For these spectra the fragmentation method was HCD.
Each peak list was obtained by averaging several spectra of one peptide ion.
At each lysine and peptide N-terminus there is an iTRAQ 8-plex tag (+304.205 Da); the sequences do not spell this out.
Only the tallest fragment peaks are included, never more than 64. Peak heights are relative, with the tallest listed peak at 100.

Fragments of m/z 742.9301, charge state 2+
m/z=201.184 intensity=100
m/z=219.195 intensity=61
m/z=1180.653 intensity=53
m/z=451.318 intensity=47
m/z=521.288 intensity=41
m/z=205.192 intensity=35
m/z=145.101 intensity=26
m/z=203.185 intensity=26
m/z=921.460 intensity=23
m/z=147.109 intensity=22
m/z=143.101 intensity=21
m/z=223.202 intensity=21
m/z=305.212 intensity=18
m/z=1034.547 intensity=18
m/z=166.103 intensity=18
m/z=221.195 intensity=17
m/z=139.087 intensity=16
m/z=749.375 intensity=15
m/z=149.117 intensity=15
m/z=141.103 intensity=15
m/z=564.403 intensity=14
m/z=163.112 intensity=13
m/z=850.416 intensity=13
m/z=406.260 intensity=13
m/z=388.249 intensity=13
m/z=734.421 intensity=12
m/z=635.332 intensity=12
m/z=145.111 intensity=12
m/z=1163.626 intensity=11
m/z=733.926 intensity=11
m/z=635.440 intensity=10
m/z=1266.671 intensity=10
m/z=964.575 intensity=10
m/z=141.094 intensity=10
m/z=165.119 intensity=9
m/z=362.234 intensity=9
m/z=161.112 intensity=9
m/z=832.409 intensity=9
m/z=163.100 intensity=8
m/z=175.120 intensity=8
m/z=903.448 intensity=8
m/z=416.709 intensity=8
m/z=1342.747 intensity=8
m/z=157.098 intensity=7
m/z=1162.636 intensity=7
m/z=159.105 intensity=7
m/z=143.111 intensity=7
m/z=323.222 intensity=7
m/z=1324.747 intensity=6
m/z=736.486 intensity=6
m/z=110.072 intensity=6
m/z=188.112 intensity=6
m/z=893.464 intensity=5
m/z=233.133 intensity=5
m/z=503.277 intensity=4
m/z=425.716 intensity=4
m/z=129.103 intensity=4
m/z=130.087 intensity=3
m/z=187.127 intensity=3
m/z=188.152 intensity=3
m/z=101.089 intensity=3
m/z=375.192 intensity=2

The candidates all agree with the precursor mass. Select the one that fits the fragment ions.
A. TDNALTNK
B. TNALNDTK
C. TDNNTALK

The answer is C. Ion matches (b and y): 6 for A, 3 for B and 12 for C.

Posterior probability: 0.99
Ions assigned: 305.212 cleaved tag, 406.260 b1, 451.318 y1, 503.277 b2-H2O, 521.288 b2, 564.403 y2, 635.332 b3, 635.440 y3, 733.926 precursor-H2O++, 734.421 precursor-NH3++, 736.486 y4, 749.375 b4, 832.409 b5-H2O, 850.416 b5, 893.464 a6, 903.448 b6-H2O, 921.460 b6, 964.575 y6, 1034.547 b7